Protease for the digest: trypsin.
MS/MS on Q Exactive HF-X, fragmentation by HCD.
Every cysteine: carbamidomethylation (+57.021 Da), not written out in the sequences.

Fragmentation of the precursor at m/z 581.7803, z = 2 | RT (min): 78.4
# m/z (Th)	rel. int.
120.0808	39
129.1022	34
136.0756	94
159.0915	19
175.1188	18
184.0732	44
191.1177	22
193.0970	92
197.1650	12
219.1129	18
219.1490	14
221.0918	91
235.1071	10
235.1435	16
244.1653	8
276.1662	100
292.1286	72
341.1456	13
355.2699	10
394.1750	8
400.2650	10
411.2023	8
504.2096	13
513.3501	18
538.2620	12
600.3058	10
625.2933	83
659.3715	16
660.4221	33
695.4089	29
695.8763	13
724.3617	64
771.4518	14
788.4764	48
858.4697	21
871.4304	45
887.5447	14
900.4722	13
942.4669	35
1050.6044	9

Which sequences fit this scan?
GYAFVSFDTR (confidence 0.99)

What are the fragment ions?
y2 (276.1662), immonium Y (136.0756), a2 (193.0970), b2 (221.0918), b6 (625.2933), b3 (292.1286), y6 (724.3617), y7 (871.4304), immonium F (120.0808), y8 (942.4669), int(AF-CO) (191.1177), y1 (175.1188), int(AF) (219.1129), b5 (538.2620), int(YA) (235.1071)
Probable co-eluting peptide: KLIPDGAYVQFIRPK/3 at m/z 582.34, with y2 (244.1653), b3 (355.2699), y3 (400.2650), y4 (513.3501), y5 (660.4221), b7 (695.4089), y6 (788.4764), b8 (858.4697), y7 (887.5447), y8 (1050.6044)